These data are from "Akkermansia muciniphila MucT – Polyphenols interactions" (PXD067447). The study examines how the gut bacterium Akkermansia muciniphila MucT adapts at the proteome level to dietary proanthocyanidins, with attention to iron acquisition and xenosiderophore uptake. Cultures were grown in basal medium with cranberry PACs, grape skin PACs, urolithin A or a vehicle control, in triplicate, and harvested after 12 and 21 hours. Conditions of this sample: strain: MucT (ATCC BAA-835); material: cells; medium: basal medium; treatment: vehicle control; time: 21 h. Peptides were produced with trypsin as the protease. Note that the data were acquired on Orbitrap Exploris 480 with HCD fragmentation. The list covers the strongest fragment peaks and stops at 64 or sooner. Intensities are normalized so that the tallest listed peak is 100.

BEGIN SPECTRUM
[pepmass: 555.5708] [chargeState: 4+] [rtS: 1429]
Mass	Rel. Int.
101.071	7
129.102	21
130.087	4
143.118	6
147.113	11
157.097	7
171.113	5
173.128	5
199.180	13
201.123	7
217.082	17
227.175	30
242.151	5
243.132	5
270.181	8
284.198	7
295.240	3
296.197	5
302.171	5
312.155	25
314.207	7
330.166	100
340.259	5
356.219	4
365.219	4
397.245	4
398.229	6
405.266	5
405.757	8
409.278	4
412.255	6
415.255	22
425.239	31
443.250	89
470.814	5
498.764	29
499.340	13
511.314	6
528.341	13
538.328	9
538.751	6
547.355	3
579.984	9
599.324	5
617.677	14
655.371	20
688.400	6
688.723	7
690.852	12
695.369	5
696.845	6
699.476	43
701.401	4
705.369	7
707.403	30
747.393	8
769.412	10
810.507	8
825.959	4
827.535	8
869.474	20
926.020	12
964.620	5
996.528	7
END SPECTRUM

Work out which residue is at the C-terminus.
It is lysine (K).

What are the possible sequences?
VGVLLSIKAGKEETVKSDAFK
ID confidence: near certain
Close rivals: none in contention

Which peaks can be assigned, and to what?
129.102: a2; 130.087: y1-NH3; 147.113: y1; 157.097: b2; 270.181: internal GVL; 296.197: internal LLS-H2O; 312.155: internal ETV-H2O; 314.207: internal LLS; 330.166: internal ETV; 365.219: y3; 579.984: y16(3+); 617.677: y17(3+); 655.371: y18(3+); 688.400: y19(3+); 695.369: y6; 696.845: y13-NH3(2+); 705.369: y13(2+); 707.403: y20(3+); 769.412: y14(2+); 825.959: y15(2+); 869.474: y16(2+); 926.020: y17(2+)
Probable second peptide in the scan: LGIQPTKLLK, charge 2, m/z 555.87; its peaks: 171.113: b2; 284.198: b3; 412.255: b4; 699.476: y6; 827.535: y7; 964.620: b9